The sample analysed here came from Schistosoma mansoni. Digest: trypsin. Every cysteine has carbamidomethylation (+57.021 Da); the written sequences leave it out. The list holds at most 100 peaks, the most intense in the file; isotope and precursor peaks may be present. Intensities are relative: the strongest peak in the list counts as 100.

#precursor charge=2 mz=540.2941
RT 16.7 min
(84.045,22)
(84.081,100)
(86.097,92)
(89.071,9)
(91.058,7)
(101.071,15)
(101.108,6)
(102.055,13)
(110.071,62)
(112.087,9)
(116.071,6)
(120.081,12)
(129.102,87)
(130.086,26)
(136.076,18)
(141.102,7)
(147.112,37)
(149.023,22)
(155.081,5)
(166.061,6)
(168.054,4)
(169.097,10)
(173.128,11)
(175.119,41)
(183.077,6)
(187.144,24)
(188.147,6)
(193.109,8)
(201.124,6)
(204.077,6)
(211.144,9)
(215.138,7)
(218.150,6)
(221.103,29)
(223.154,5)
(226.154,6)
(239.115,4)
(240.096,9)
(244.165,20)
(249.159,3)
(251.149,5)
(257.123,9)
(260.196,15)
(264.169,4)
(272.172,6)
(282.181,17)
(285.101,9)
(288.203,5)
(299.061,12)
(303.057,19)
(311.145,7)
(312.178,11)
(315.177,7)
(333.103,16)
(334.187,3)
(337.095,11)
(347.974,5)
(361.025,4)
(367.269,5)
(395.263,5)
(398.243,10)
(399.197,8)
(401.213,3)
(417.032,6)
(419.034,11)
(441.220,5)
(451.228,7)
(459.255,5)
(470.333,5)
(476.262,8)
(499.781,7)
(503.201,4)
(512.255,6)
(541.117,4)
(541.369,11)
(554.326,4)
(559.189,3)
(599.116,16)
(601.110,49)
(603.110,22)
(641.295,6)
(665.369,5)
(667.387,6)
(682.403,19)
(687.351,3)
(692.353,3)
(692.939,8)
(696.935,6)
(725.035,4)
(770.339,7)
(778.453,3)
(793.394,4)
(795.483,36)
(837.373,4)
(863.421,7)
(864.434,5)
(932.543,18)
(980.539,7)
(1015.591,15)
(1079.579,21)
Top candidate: M[Oxidation]HLQRPGPK (0.99)
Elemental formula: C46H78N16O12S; Monoisotopic mass: 1078.5706 Da; Error: +2.8 ppm; Intensity explained: 47%; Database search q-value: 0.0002
Assignments:
m/z 84.081: imm K-NH3
m/z 86.097: imm L/I
m/z 129.102: y1-H2O
m/z 110.071: imm H
m/z 147.112: y1
m/z 795.483: y7
m/z 221.103: b2-CH4SO
m/z 130.086: y1-NH3
m/z 84.045: imm Q-NH3
m/z 1079.579: prec
m/z 244.165: y2
m/z 682.403: y6
m/z 932.543: y8
m/z 101.071: imm Q
m/z 398.243: y4
m/z 112.087: imm R-NH3
m/z 285.101: b2
m/z 226.154: y2-H2O
m/z 101.108: imm K
m/z 665.369: y6-NH3
m/z 334.187: b3-CH4SO
m/z 778.453: y7-NH3